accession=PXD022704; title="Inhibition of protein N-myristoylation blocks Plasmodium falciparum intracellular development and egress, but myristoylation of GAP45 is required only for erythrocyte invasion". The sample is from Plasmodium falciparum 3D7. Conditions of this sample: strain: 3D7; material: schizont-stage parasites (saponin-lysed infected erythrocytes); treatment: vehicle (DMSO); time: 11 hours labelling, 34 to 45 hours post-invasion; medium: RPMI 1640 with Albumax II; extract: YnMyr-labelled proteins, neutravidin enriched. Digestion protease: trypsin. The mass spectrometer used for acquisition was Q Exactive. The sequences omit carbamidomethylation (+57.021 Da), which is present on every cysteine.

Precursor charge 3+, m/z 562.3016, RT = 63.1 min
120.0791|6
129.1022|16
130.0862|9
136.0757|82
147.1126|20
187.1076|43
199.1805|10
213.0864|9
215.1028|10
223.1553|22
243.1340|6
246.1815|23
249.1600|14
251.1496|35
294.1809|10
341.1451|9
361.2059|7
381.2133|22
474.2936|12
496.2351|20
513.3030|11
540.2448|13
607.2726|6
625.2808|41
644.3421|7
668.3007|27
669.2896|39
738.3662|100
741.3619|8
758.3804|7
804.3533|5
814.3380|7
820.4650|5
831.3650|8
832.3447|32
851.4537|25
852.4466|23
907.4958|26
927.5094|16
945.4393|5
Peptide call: KGLVDMNPDQILDVK [99%]
Mods: none
Calculated monoisotopic mass: 1683.8866 Da
Matched intensity: 17%
Bond coverage: 7 of 14
Protein: Translocation protein SEC63, putative (PF3D7_1318800, Q8IEC8)
Location: 426-440
Identified fragments:
mz,ion
246.1815,y2
147.1126,y1
129.1022,y1-H2O
927.5094,y8
474.2936,y4
513.3030,b5
130.0862,y1-NH3
741.3619,b7-NH3
644.3421,b6
361.2059,y3
758.3804,b7
Likely interfering peptide: HISSNEYIIEDSFK/3 at m/z 561.27, with b2 251.1496, y2 294.1809, y3 381.2133, y5 625.2808, b6 668.3007, y6 738.3662, b7 831.3650, y7 851.4537